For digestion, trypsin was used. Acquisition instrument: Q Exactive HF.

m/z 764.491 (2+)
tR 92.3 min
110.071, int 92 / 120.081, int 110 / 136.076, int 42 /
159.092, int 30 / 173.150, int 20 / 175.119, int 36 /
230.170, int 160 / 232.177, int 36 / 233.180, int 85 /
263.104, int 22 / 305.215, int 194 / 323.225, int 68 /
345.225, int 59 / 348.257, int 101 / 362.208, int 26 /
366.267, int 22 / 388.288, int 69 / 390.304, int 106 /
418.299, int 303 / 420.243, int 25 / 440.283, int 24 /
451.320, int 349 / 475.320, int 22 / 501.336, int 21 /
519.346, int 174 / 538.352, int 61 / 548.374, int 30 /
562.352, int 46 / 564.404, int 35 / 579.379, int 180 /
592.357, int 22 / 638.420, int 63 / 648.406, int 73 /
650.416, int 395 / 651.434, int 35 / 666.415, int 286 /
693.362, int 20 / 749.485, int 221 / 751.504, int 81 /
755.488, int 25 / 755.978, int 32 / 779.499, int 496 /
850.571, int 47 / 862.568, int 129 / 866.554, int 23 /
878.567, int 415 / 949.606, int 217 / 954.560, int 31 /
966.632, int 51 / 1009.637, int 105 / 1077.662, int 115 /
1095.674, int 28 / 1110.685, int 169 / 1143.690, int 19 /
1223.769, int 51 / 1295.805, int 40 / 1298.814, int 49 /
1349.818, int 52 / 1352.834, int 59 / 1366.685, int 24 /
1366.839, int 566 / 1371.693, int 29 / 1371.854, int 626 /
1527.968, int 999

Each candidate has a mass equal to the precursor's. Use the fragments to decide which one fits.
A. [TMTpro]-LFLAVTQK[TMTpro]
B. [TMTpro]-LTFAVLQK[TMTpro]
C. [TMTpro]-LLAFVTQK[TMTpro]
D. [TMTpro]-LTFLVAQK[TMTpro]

D
The b and y ions that match come to 8 for A, 10 for B, 8 for C and 14 for D.

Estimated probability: 99%
Ion assignments: 1527.968 -> precursor; 779.499 -> b4; 878.567 -> b5; 650.416 -> y3; 451.320 -> y1; 418.299 -> b1; 666.415 -> b3; 749.485 -> y4; 949.606 -> b6; 305.215 -> cleaved tag; 579.379 -> y2; 519.346 -> b2; 1110.685 -> y7; 862.568 -> y5; 1077.662 -> b7; 120.081 -> imm. F; 390.304 -> a1; 1009.637 -> y6; 751.504 -> a4; 648.406 -> b3-18; 638.420 -> a3; 850.571 -> a5; 562.352 -> y2-17; 755.978 -> precursor-17^2; 362.208 -> int TFL; 755.488 -> precursor-18^2; 501.336 -> b2-18